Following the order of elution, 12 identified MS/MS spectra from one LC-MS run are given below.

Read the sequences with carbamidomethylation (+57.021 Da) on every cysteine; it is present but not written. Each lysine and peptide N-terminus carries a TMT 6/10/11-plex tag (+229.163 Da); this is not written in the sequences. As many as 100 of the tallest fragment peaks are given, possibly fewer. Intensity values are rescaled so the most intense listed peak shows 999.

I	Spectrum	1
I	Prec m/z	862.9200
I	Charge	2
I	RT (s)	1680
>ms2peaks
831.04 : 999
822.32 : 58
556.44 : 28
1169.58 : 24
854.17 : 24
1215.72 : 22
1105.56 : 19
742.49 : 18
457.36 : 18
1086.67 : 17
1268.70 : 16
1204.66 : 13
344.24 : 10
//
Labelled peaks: 1169.58 = y10 | 344.24 = b1 +N | 457.36 = b2 +L | 556.44 = b3 +V | 742.49 = b5 +GE | 1086.67 = b8 +TNE | 1215.72 = b9 +E | 854.17 = parent-H2O^2
Rank 1: NLVGETNEETSM[Oxidation]R
Confidence: fairly confident
Next best: none close
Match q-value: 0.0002; Protein's organism: Homo sapiens

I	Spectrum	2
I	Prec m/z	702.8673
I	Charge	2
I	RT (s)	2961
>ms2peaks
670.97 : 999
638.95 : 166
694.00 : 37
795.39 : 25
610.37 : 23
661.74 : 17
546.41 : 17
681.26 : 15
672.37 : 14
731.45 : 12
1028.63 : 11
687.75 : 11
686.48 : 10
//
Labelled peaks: 610.37 = y3 +M[Oxidation]SK | 795.39 = b5 | 694.00 = parent-H2O^2
Rank 1: M[Oxidation]VGFDM[Oxidation]SK
Confidence: fairly confident
Next best: none close
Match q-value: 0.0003; Protein's organism: Homo sapiens

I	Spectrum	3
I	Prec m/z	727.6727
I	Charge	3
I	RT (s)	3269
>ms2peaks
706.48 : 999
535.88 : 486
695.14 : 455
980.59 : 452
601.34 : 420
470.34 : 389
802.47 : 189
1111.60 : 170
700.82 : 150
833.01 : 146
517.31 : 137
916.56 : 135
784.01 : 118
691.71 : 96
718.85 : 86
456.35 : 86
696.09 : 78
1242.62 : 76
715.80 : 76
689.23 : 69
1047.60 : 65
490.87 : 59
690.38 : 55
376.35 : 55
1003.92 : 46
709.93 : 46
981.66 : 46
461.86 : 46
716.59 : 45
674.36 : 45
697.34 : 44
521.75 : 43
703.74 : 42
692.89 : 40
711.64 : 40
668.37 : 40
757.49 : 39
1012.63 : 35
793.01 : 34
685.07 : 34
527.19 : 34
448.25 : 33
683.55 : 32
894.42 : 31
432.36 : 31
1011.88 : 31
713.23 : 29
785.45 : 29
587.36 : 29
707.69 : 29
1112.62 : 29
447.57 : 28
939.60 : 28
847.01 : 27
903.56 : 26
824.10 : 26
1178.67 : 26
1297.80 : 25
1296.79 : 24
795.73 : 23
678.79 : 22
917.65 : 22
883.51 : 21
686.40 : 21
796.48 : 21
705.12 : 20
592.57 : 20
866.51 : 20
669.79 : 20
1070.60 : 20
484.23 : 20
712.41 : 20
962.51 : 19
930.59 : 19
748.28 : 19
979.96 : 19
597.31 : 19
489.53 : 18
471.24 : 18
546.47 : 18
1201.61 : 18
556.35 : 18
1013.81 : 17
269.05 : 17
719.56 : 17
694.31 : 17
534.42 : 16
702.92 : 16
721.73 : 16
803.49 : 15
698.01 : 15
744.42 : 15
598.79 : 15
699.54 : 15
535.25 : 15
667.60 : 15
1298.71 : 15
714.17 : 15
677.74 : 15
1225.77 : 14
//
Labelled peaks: 668.37 = y5 | 883.51 = y7 +SQ | 980.59 = y8 +P | 490.87 = y8^2 | 1111.60 = y9 +M | 1242.62 = y10 +M | 674.36 = b4 | 802.47 = b5 +Q | 939.60 = b6 +H | 470.34 = b6^2 | 535.88 = b7^2 +M | 601.34 = b8^2 +M | 757.49 = b11^2 +PSQ | 793.01 = b12^2 +A | 785.45 = b5-NH3 | 784.01 = b12-H2O^2 | 803.49 = b5 M+1 | 981.66 = y8 M+1 | 1112.62 = y9 M+1
Rank 1: AMNQQHMMPSQAFQM[Oxidation]R
Confidence: confident
Next best: none close
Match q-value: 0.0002; Protein's organism: Homo sapiens

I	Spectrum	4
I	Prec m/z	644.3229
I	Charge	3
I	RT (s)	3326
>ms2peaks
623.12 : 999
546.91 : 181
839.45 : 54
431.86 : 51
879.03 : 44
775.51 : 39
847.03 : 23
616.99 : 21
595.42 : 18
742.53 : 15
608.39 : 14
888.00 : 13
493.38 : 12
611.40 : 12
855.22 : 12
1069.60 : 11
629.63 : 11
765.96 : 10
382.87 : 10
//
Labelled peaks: 431.86 = y7^2 | 546.91 = y9^2 +TE | 611.40 = b3 +AM[Oxidation]Y | 839.45 = b5 +ID | 1069.60 = b7 +TE | 879.03 = b13^2
Rank 1: AM[Oxidation]YIDTEGTFRPER
Confidence: fairly confident
Next best: none close
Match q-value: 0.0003; Protein's organism: Homo sapiens

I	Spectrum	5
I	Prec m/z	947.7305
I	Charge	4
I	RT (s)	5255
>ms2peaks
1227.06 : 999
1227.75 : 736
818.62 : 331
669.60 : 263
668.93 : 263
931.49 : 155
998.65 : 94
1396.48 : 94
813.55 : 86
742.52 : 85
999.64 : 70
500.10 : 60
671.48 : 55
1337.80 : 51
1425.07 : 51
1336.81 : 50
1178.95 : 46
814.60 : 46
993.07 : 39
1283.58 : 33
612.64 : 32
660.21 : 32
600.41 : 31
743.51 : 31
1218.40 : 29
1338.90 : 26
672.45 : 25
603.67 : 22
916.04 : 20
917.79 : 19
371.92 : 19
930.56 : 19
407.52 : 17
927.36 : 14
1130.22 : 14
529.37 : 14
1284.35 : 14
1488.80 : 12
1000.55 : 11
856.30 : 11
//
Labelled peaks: 1227.06 = y24^2 | 529.37 = b3 +DLA | 600.41 = b4 +A | 671.48 = b5 +A | 742.52 = b6 +A | 813.55 = b7 +A | 998.65 = b9 +QG | 1336.81 = b12 +PQL | 668.93 = b12^2 | 672.45 = b5 M+1 | 743.51 = b6 M+1 | 814.60 = b7 M+1 | 999.64 = b9 M+1
Rank 1: DLAAAAAQGPQLPPPQAQPQPSGTGGGVSGQDRYDR
Confidence: fairly confident
Next best: none close
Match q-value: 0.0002; Protein's organism: Homo sapiens

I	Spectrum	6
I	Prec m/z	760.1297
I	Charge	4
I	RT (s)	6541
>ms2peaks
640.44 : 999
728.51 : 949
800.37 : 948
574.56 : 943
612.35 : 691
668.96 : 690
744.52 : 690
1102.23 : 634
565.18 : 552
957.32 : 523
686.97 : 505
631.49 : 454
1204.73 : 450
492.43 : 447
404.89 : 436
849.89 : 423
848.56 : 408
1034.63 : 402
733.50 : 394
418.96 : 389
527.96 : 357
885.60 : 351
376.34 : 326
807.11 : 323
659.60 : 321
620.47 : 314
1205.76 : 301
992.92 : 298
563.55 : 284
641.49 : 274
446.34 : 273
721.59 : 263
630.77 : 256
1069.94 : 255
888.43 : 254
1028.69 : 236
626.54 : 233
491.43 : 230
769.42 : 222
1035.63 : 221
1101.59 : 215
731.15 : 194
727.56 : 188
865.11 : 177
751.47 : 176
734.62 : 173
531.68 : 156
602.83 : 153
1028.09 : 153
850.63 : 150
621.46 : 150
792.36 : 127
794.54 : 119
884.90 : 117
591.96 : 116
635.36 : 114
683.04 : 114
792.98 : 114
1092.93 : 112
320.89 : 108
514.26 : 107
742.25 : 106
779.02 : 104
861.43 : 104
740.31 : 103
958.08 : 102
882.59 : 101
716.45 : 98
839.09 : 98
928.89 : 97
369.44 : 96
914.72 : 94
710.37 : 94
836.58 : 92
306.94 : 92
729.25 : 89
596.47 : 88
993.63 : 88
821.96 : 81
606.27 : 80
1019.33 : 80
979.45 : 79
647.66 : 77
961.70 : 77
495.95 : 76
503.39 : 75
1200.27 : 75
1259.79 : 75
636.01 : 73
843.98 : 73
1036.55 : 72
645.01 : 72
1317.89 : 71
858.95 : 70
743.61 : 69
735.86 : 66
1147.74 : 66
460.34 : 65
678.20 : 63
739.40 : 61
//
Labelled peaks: 376.34 = y1 +K | 491.43 = y2 +D | 620.47 = y3 +E | 733.50 = y4 +L | 848.56 = y5 +D | 1034.63 = y6 +W | 1147.74 = y7 +L | 1204.73 = y8 +G | 1317.89 = y9 +I | 659.60 = y9^2 | 884.90 = y13^2 | 957.32 = y15^2 +GS | 992.92 = y16^2 +A | 1028.09 = y17^2 +A | 1101.59 = y18^2 +M[Oxidation] | 800.37 = y20^3 +PV | 865.11 = y22^3 +GH | 446.34 = b2 +TD | 503.39 = b3 +G | 640.44 = b4 +H | 320.89 = b4^2 | 369.44 = b5^2 +P | 418.96 = b6^2 +V | 492.43 = b7^2 +M[Oxidation] | 527.96 = b8^2 +A | 563.55 = b9^2 +A | 591.96 = b10^2 +G | 635.36 = b11^2 +S | 792.36 = b14^2 +PCG | 612.35 = b16^3 +HI | 668.96 = b18^3 +GL | 807.11 = b21^3 +WDL | 849.89 = b22^3 +E | 716.45 = y4-NH3 | 993.63 = b18-H2O^2 | 574.56 = y7^2 or b15^3 | 836.58 = b6 or y12^2 | 621.46 = y3 M+1 | 641.49 = b4 M+1 | 734.62 = y4 M+1 | 1035.63 = y6 M+1 | 1205.76 = y8 M+1
Rank 1: TDGHPVM[Oxidation]AAGSPCGHIGLWDLEDK
Confidence: confident
Next best: none close
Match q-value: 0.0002; Protein's organism: Homo sapiens

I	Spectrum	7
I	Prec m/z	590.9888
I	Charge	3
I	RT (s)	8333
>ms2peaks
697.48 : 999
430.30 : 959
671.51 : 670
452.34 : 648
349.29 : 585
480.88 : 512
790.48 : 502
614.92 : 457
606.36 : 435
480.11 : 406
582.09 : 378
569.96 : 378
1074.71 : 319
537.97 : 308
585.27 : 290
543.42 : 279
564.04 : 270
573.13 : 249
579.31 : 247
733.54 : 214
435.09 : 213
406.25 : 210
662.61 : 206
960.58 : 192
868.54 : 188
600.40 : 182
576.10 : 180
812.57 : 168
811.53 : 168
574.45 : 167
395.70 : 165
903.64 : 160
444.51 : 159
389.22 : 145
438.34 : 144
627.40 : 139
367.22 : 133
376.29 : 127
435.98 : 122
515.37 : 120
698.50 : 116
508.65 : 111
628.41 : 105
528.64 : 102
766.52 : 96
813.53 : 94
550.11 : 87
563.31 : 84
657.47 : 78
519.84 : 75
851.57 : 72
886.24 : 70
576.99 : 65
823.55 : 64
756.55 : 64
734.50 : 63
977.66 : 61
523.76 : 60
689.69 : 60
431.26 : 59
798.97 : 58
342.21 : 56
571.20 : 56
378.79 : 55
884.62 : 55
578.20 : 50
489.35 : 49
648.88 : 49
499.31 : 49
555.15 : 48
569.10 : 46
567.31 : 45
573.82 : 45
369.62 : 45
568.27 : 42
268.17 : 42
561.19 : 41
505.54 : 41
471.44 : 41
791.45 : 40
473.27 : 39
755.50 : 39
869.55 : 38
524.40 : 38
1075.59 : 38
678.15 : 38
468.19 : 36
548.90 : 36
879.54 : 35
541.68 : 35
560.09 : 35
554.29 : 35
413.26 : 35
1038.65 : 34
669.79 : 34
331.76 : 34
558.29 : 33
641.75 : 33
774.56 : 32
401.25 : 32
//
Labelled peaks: 430.30 = y4 | 543.42 = y5 +L | 600.40 = y6 +G | 697.48 = y7 +P | 349.29 = y7^2 | 811.53 = y8 +N | 406.25 = y8^2 | 868.54 = y9 +G | 435.09 = y9^2 | 1038.65 = y11 +GL | 519.84 = y11^2 | 563.31 = b2 +WM[Oxidation] | 733.54 = b4 +VA | 790.48 = b5 +G | 903.64 = b6 +L | 452.34 = b6^2 | 960.58 = b7 +G | 480.88 = b7^2 | 1074.71 = b8 +N | 537.97 = b8^2 | 614.92 = b10^2 +PG | 671.51 = b11^2 +L | 798.97 = b14^2 +PGT | 413.26 = y4-NH3 | 662.61 = b11-H2O^2 or b3 | 585.27 = parent-H2O^3 | 431.26 = y4 M+1 | 698.50 = y7 M+1 | 734.50 = b4 M+1 | 791.45 = b5 M+1 | 869.55 = y9 M+1 | 1075.59 = b8 M+1
Rank 1: WM[Oxidation]VAGLGNPGLPGTR
Confidence: confident
Next best: none close
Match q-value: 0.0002; Protein's organism: Homo sapiens

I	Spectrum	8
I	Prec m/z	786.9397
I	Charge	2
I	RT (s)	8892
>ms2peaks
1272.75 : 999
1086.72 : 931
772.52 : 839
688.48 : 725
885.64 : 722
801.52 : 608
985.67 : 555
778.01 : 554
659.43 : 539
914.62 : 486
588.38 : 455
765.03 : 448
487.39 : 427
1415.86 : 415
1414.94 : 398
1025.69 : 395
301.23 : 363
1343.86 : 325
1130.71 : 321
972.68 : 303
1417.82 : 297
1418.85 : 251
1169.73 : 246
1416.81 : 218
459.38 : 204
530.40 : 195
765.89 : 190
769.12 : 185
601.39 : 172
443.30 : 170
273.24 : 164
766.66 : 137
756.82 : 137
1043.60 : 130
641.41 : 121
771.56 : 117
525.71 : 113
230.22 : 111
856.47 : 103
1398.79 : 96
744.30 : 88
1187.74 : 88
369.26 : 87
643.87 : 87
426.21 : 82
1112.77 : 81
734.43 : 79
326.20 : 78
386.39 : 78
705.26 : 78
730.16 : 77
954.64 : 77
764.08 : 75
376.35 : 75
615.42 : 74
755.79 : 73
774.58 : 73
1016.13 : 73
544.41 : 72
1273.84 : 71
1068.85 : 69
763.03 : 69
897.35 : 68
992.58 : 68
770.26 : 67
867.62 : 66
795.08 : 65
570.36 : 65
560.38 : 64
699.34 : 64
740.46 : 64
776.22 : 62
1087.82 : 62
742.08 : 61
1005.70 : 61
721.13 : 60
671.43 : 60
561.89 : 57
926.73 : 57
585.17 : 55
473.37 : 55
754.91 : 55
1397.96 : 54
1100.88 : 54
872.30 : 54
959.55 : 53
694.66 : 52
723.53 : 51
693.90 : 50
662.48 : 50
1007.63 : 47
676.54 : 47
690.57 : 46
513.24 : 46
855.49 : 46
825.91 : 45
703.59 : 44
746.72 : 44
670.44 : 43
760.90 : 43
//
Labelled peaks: 386.39 = y4 | 443.30 = y5 +G | 530.40 = y6 +S | 601.39 = y7 +A | 688.48 = y8 +S | 801.52 = y9 +L | 914.62 = y10 +L | 985.67 = y11 +A | 1086.72 = y12 +T | 1272.75 = y13 +W | 487.39 = b2 +AW | 588.38 = b3 +T | 659.43 = b4 +A | 772.52 = b5 +L | 885.64 = b6 +L | 972.68 = b7 +S | 1043.60 = b8 +A | 1130.71 = b9 +S | 1187.74 = b10 +G | 1398.79 = b13 +PGG | 369.26 = y4-NH3 | 426.21 = y5-NH3 | 513.24 = y6-NH3 | 670.44 = y8-H2O | 671.43 = y8-NH3 | 570.36 = b3-H2O | 641.41 = b4-H2O | 867.62 = b6-H2O | 954.64 = b7-H2O | 1025.69 = b8-H2O | 1112.77 = b9-H2O | 1169.73 = b10-H2O | 273.24 = a1 | 459.38 = a2 | 560.38 = a3 | 301.23 = b1 or y7^2 | 778.01 = parent-H2O^2 | 1087.82 = y12 M+1 | 1273.84 = y13 M+1
Rank 1: AWTALLSASGPGGR
Confidence: confident
Next best: none close
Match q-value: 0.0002; Protein's organism: Homo sapiens

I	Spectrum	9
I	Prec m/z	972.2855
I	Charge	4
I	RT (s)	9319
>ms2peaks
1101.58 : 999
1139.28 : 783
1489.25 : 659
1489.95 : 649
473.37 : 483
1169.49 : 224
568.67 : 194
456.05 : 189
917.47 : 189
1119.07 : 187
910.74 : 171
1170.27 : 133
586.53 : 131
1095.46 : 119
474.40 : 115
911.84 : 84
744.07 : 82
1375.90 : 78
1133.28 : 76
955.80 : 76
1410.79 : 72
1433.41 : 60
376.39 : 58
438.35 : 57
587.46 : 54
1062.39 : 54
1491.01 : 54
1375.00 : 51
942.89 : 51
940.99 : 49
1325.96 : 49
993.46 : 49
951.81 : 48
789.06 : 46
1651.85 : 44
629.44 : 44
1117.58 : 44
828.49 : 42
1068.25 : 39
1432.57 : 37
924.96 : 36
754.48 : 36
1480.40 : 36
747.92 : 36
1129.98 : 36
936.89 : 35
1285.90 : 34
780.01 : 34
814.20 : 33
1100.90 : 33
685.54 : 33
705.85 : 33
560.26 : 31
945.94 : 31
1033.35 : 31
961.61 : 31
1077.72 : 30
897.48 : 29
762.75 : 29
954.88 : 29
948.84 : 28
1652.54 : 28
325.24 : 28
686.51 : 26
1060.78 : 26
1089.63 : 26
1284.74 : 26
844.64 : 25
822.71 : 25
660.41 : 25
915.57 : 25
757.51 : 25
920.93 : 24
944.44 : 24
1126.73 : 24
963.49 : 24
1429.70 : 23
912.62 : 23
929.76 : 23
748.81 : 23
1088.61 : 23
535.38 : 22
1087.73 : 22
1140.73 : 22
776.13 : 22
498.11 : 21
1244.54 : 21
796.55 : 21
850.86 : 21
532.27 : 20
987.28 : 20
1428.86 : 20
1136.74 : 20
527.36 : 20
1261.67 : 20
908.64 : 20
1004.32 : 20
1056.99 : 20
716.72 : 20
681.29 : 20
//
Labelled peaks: 376.39 = y1 +K | 473.37 = y2 +P | 586.53 = y3 +I | 685.54 = y4 +V | 910.74 = y6 +PQ | 456.05 = y6^2 | 568.67 = b6^2 | 1119.07 = b17^2 | 1169.49 = b18^2 +T | 1375.00 = b22^2 | 1489.25 = b24^2 +DL | 716.72 = b2-H2O | 917.47 = b4-H2O | 474.40 = y2 M+1 | 911.84 = y6 M+1
Rank 1: KFSNSIPQSQTGNSETATPTNVDLPQVIPK
Confidence: fairly confident
Next best: none close
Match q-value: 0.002; Protein's organism: Homo sapiens

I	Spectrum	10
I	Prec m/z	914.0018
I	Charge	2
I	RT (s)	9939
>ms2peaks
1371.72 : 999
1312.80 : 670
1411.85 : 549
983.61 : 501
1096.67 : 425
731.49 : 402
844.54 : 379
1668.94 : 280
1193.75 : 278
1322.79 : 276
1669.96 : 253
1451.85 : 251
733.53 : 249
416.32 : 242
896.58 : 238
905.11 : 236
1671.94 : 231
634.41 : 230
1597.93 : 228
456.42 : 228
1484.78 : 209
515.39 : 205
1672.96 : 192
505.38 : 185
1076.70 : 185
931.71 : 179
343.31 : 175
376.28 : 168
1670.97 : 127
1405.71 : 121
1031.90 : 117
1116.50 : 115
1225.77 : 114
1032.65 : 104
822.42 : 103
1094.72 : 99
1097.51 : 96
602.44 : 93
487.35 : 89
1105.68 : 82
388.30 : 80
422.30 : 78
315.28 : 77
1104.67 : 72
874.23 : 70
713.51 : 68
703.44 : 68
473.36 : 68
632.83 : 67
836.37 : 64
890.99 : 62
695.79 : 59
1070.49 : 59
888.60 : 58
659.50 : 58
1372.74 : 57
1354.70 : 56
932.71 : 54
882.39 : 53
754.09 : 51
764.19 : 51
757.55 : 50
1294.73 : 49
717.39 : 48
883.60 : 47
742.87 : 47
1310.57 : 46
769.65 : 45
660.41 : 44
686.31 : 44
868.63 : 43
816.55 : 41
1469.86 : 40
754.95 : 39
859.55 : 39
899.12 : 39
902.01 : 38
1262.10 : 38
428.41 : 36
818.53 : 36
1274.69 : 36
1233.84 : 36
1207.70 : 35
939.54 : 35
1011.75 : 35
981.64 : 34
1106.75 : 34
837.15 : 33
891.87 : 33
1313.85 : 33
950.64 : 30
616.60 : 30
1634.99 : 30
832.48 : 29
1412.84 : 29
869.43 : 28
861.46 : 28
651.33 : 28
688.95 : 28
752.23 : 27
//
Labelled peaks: 376.28 = y1 +K | 505.38 = y2 +E | 634.41 = y3 +E | 733.53 = y4 +V | 896.58 = y5 +Y | 983.61 = y6 +S | 1096.67 = y7 +L | 1225.77 = y8 +E | 1312.80 = y9 +S | 1411.85 = y10 +V | 416.32 = b1 +W | 515.39 = b2 +V | 602.44 = b3 +S | 731.49 = b4 +E | 844.54 = b5 +L | 931.71 = b6 +S | 1094.72 = b7 +Y | 1193.75 = b8 +V | 1322.79 = b9 +E | 1451.85 = b10 +E | 1207.70 = y8-H2O | 713.51 = b4-H2O | 1076.70 = b7-H2O | 388.30 = a1 | 703.44 = a4 | 816.55 = a5 | 487.35 = a2 or y2-H2O | 905.11 = parent-H2O^2 | 932.71 = b6 M+1 | 1097.51 = y7 M+1 | 1313.85 = y9 M+1 | 1412.84 = y10 M+1
Rank 1: WVSELSYVEEK
Confidence: confident
Next best: none close
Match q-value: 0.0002; Protein's organism: Homo sapiens

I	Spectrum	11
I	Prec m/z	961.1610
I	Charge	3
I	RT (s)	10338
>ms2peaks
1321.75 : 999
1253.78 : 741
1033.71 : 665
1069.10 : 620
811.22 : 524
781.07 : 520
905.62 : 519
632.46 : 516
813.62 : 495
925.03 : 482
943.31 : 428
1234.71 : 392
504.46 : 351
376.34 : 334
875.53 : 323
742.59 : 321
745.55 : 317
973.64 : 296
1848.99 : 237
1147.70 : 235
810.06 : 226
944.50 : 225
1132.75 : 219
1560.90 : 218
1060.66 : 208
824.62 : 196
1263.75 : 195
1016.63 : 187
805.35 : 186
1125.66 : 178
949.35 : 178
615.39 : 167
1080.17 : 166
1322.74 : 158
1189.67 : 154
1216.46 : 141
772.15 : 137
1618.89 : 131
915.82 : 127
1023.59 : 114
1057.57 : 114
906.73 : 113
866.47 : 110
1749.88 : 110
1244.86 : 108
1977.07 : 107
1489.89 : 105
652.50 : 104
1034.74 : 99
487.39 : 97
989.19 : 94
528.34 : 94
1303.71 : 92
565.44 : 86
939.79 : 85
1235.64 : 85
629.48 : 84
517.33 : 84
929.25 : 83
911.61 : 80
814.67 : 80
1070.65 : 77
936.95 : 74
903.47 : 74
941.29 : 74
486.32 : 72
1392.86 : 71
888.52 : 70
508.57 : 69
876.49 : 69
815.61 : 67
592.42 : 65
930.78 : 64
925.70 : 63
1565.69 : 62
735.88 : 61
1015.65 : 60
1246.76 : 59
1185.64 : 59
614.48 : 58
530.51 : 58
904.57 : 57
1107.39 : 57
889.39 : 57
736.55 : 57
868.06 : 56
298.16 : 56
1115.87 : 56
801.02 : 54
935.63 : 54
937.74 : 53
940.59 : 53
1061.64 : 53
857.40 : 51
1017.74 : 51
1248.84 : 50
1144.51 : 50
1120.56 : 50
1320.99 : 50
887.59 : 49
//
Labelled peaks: 376.34 = y1 +K | 504.46 = y2 +Q | 632.46 = y3 +Q | 745.55 = y4 +L | 905.62 = y5 +C | 1033.71 = y6 +Q | 517.33 = y6^2 | 1132.75 = y7 +V | 1263.75 = y8 +M | 1392.86 = y9 +E | 1560.90 = y11 +PA | 781.07 = y11^2 | 824.62 = y12^2 +S | 868.06 = y13^2 +S | 911.61 = y14^2 +S | 1070.65 = y17^2 +ACS | 528.34 = b3 +IAN | 629.48 = b4 +T | 742.59 = b5 +L | 813.62 = b6 +A | 973.64 = b7 +C | 1060.66 = b8 +S | 1147.70 = b9 +S | 1321.75 = b11 +SS | 1489.89 = b13 +PA | 1618.89 = b14 +E | 810.06 = b14^2 | 1749.88 = b15 +M | 875.53 = b15^2 | 1848.99 = b16 +V | 925.03 = b16^2 | 1977.07 = b17 +Q | 989.19 = b17^2 | 1069.10 = b18^2 +C | 1125.66 = b19^2 +L | 1189.67 = b20^2 +Q | 1253.78 = b21^2 +Q | 486.32 = y2-H2O | 614.48 = y3-H2O | 615.39 = y3-NH3 | 887.59 = y5-H2O | 888.52 = y5-NH3 | 1015.65 = y6-H2O | 1016.63 = y6-NH3 | 1246.76 = y8-NH3 | 772.15 = y11-H2O^2 | 1303.71 = b11-H2O | 652.50 = b11-H2O^2 | 736.55 = b13-H2O^2 | 801.02 = b14-H2O^2 | 866.47 = b15-H2O^2 | 1244.86 = b21-H2O^2 | 487.39 = y2-NH3 or b7^2 | 1234.71 = b10 or y20^2 | 814.67 = b6 M+1 | 906.73 = y5 M+1 | 1017.74 = y6-NH3 M+1 | 1034.74 = y6 M+1 | 1322.74 = b11 M+1
Rank 1: IANTLACSSSSPAEMVQCLQQK
Confidence: confident
Next best: none close
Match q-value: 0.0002; Protein's organism: Homo sapiens

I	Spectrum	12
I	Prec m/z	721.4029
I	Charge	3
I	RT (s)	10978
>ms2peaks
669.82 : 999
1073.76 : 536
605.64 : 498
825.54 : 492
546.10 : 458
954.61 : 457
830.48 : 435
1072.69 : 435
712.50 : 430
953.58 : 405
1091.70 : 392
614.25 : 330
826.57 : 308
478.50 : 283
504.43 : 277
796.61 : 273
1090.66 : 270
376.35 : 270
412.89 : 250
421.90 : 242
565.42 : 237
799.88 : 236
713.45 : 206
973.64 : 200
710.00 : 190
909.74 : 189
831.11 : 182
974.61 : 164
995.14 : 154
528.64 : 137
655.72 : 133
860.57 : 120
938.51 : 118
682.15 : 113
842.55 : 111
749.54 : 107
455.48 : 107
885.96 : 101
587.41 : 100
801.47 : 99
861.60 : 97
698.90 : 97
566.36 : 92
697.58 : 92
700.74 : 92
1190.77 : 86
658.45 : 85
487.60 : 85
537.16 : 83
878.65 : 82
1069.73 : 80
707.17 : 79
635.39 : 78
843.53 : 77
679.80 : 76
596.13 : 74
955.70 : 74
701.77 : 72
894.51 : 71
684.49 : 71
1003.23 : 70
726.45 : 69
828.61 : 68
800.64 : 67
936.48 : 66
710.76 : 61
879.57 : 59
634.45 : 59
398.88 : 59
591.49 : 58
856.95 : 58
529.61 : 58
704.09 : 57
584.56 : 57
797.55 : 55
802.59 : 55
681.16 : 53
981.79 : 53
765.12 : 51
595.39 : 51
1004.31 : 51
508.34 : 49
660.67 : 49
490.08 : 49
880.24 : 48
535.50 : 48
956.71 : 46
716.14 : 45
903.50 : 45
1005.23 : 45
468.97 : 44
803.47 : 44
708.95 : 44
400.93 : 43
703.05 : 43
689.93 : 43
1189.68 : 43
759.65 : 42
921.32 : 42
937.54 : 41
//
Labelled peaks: 508.34 = y4 | 565.42 = y5 +G | 712.50 = y6 +F | 825.54 = y7 +I | 953.58 = y8 +Q | 1090.66 = y9 +H | 546.10 = y9^2 | 1189.68 = y10 +V | 595.39 = y10^2 | 587.41 = b3 +QTQ | 658.45 = b4 +A | 860.57 = b6 +TT | 973.64 = b7 +L | 1072.69 = b8 +V | 537.16 = b8^2 | 605.64 = b9^2 +H | 669.82 = b10^2 +Q | 842.55 = b6-H2O | 566.36 = y5 M+1 | 713.45 = y6 M+1 | 826.57 = y7 M+1
Rank 1: QTQATTLVHQIFGGYLR
Confidence: confident
Next best: none close
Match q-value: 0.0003; Protein's organism: Homo sapiens

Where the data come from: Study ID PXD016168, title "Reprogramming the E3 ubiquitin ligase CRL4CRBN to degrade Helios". Sampled organism(s): Homo sapiens. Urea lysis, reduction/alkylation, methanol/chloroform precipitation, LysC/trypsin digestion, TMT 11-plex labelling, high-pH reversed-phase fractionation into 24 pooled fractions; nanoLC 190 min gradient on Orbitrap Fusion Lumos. Experimental condition: run type: fraction series; strain: Jurkat; material: cells; health: T-cell acute lymphoblastic leukemia cell line; time: 4 hours; tmt channels: vehicle (DMSO) x3, ALV1 1 µM, ALV2 1 µM; fraction: 18. The digest was prepared with trypsin. MS instrument: Orbitrap Fusion Lumos | fragmentation: CID. The fragment scans are low resolution (about ±0.5 m/z).